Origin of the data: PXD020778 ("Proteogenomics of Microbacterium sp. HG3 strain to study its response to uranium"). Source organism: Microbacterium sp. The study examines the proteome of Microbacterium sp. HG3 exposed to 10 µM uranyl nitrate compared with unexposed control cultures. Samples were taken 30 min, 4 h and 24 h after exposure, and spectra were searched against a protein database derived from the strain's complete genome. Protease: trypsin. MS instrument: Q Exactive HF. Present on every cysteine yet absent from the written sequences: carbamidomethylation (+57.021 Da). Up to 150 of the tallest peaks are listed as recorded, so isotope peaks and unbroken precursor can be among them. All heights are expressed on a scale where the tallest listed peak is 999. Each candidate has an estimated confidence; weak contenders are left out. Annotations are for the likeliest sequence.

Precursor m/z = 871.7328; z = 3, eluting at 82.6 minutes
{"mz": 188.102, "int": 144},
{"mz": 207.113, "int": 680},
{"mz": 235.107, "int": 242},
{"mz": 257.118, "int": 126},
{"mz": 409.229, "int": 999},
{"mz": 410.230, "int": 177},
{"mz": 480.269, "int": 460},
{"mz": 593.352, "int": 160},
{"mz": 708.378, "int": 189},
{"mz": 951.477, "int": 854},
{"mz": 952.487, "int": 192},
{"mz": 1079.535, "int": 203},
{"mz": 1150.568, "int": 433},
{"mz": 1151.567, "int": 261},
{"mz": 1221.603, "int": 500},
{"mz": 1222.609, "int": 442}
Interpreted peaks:
| m/z | ion |
|---|---|
| 409.229 | y3+ |
| 480.269 | y4+ |
| 593.352 | y5+ |
| 708.378 | y6+ |
| 951.477 | y8+ |
| 1079.535 | y9+ |
| 1150.568 | y10+ |
| 1221.603 | y11+ |
| 235.107 | b2+ |
| 207.113 | a2+ |
| 410.230 | y3+ isotope |
| 952.487 | y8+ isotope |
| 1151.567 | y10+ isotope |
| 1222.609 | y11+ isotope |
Proposed sequence: YANTYYSDEWVAAQGWDLAPHR, probability 0.90
Modified residues: none | Chemical formula: C120H161N31O36 | Calculated monoisotopic mass: 2612.1721 Da | Mass error: +1.7 ppm | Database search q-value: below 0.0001